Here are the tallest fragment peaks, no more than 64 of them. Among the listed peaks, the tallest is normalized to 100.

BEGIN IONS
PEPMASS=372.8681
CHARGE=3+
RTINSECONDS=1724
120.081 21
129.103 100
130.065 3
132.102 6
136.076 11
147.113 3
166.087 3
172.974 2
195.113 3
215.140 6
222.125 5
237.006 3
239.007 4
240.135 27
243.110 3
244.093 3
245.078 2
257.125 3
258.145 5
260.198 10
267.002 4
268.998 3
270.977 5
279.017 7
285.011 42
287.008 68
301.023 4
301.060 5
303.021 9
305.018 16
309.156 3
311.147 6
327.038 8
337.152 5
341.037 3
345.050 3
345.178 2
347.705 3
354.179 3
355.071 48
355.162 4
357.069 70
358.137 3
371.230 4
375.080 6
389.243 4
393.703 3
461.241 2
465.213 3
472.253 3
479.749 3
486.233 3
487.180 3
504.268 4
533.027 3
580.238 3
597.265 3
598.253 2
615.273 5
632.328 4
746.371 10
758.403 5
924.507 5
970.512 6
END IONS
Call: LEKNGADEKL (90%)
Chemical formula: C47H81N13O18
Monoisotopic mass: 1115.5823 Da
Precursor error: +0.2 ppm
Explained intensity: 8%
Backbone bonds with an ion: 6 of 9
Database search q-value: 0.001
Protein match: Activating transcription factor 7-interacting protein 1 (ATF7IP, Q6VMQ6)
Location: 317-326
Precursor neutral mass: 1115.582 Da
Order not fixed by the main ion series: L1-K3, G5-A6
Annotated peaks: 132.102 y1, 260.198 y2, 389.243 y3, 504.268 y4, 632.328 y6, 746.371 y7, 371.230 b3, 215.140 a2

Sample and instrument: Sampled organism(s): Homo sapiens. Recorded for this sample: material: lung tumor tissue; clinical group: non-small cell lung carcinoma; extract: MHC class I immunoprecipitation (W6/32), eluted peptides. Digestion: none; peptides measured without protease treatment. Recorded on orbitrap.